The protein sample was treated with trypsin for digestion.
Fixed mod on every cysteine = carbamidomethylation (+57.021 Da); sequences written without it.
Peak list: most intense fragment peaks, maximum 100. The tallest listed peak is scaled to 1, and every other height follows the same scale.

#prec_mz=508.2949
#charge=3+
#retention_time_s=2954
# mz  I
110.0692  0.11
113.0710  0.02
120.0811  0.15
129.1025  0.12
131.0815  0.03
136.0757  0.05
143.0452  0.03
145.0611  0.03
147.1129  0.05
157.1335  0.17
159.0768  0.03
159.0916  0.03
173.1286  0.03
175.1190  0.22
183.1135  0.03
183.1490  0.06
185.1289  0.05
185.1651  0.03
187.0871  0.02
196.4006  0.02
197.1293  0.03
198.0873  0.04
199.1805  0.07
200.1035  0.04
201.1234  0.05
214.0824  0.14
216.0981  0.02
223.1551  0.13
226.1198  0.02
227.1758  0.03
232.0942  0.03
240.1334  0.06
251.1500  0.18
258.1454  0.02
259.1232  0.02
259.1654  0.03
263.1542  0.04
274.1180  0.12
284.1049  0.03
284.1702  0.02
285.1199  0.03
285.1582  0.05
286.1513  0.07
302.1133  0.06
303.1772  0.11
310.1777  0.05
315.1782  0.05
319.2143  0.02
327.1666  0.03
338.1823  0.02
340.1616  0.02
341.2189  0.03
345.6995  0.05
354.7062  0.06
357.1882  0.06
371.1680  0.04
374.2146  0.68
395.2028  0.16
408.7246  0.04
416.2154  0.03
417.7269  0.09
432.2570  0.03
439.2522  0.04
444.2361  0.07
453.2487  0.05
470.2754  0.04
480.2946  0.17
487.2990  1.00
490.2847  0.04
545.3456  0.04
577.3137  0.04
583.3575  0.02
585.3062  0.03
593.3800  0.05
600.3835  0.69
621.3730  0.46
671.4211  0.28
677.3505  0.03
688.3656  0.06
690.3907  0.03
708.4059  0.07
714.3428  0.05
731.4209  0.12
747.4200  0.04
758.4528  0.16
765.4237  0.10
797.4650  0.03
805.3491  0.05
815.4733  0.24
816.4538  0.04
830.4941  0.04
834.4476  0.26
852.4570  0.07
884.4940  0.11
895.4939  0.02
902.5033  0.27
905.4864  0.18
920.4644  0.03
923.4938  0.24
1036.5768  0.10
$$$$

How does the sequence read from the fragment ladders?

In neutral form, the 3+ precursor at m/z 508.2949 has a mass of 1521.863 Da.

y ladder from the C-terminus, baseline water + proton = 19.018:
y1 175.1190: +156.1012 = R
y2 303.1772: +128.0582 = Q
y3 374.2146: +71.0374 = A
y4 487.2990: +113.0844 = L/I
y5 600.3835: +113.0845 = L/I
y6 671.4211: +71.0376 = A
y7 758.4528: +87.0317 = S
y8 815.4733: +57.0205 = G
y9 902.5033: +87.0300 = S
Remaining mass between the last y ion and MH+: 620.37 = residues left unassigned

b series, N-terminal residue first, counted from a proton (1.007):
b2 251.1500: +250.1427 = a gap, perhaps H + L/I
b3 338.1823: +87.0323 = S
b4 395.2028: +57.0205 = G
b6 621.3730: +226.1702 = perhaps L/I + L/I
b7 708.4059: +87.0329 = S
b8 765.4237: +57.0178 = G
b9 852.4570: +87.0333 = S
b10 923.4938: +71.0368 = A
b11 1036.5768: +113.0830 = L/I

Sequence with mass gaps: [250.1427 Da]SG[226.1702 Da]SGSALLAQR. L stands for leucine or isoleucine, which have the same mass.

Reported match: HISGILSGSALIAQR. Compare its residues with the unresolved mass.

The gap of 250.1427 is HI, calculated 250.143.
The gap of 226.1702 is IL, calculated 226.168.
Total: 1521.863 Da calculated, 1521.863 Da from the precursor.

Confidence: 99%
Peak annotations:
imm H	110.0692
int(SA-CO)	131.0815
int(SG)	145.0611
int(AL-CO)	157.1335
int(SA)	159.0768
int(IS-CO)	173.1286
y1	175.1190
int(IS-H2O)	183.1135
int(AL)	185.1289
int(GSA-H2O)	198.0873
int(IL-CO)	199.1805
int(AQ)	200.1035
int(IS)	201.1234
int(SGS-H2O)	214.0824
int(GSA)	216.0981
a2	223.1551
int(IL)	227.1758
int(SGS)	232.0942
int(ISG-H2O)	240.1334
b2	251.1500
int(ISG)	258.1454
y2-NH3	286.1513
y2	303.1772
b3	338.1823
b7-H2O^2	345.6995
b7^2	354.7062
y3-NH3	357.1882
y3	374.2146
b4	395.2028
b9-H2O^2	417.7269
b10-H2O^2	453.2487
y4-NH3	470.2754
y4	487.2990
y5-NH3	583.3575
a6	593.3800
y5	600.3835
b6	621.3730
y6	671.4211
b7-H2O	690.3907
b7	708.4059
b8-H2O	747.4200
y7	758.4528
b8	765.4237
y8-H2O	797.4650
y8	815.4733
b9-H2O	834.4476
b9	852.4570
y9-H2O	884.4940
a10	895.4939
y9	902.5033
b10-H2O	905.4864
b10	923.4938
b11	1036.5768